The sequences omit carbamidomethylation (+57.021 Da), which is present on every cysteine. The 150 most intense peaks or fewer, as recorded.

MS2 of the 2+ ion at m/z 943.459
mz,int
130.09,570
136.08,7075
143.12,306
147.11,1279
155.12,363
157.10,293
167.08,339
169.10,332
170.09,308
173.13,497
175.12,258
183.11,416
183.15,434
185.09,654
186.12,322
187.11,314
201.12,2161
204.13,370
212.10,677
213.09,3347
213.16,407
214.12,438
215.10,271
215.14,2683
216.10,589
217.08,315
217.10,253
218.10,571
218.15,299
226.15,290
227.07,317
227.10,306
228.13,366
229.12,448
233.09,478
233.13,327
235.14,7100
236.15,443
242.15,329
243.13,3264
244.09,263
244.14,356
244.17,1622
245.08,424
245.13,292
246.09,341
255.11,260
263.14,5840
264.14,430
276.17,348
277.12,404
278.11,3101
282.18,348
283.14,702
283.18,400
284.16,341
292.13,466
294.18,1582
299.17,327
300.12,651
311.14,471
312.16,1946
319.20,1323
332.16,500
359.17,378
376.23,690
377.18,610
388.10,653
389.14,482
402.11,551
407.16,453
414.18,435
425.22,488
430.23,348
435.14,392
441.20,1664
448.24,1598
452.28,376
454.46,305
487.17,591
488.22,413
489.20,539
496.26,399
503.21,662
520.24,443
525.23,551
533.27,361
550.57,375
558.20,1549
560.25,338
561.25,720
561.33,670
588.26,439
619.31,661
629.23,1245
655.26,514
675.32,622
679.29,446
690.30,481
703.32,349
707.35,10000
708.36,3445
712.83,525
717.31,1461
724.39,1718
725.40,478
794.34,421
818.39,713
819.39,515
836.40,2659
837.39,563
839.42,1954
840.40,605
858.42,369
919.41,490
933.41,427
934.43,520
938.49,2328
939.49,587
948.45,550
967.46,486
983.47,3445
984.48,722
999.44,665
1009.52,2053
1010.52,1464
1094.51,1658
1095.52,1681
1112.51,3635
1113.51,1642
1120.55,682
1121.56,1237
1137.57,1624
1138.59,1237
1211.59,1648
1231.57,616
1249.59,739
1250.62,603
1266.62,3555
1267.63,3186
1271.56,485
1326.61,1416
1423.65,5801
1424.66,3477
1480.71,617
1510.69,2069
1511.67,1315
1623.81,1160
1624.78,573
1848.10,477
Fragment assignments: y1 +K 147.11, y2 +F 294.18, y3 +M 425.22, y4 +A 496.26, y6 +PN 707.35, y7 +E 836.40, y8 +F 983.47, y9 +E 1112.51, y10 +V 1211.59, y11 +D 1326.61, y12 +P 1423.65, y13 +S 1510.69, b2 +YV 263.14, b3 +L 376.23, y1-17 130.09, y2-18 276.17, y7-18 818.39, y12-18^2+ 703.32, b2-18 245.13, a2 235.14, int(SP-28) 157.10, int(SP-18) 167.08, int(LS-28) 173.13, int(LS-18) 183.11, int(SP) 185.09, int(DV-28) 187.11, int(LS) 201.12, int(PN) 212.10, int(PD) 213.09, int(VL) 213.16, int(DV) 215.10, int(EP) 227.10, int(VE) 229.12, int(EF) 277.12, int(PNA) 283.14, int(SPD) 300.12, int(PDV) 312.16, int(PNAM) 414.18, int(PDVE) 441.20, int(EFEP) 503.21, int(PNAMF) 561.25, int(PDVEF) 588.26, int(PDVEFE) 717.31, imm(Y) 136.08, a2 M+1 236.15, b2 M+1 264.14, y6 M+1 708.36, y7-18 M+1 819.39, y8 M+1 984.48, y9 M+1 1113.51, y12 M+1 1424.66
Proposed peptide: YVLSPDVEFEPNAMFK, near certain, 99%
Elemental formula: C88H128N18O26S
Monoisotopic mass: 1884.8968 Da
Bonds covered: 13 of 15
Source protein: HUGT (MEDL_42538, A0A8S3T7P7)
Organism: Mytilus edulis

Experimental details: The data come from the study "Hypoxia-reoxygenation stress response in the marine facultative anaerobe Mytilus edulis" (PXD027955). Species: Mytilus edulis. Sample details: material: digestive gland mitochondria; extract: phosphoprotein enrichment; treatment: hypoxia-reoxygenation (10 min anoxia, 15 min reoxygenation). Digestion protease: trypsin. Acquired on Q Exactive.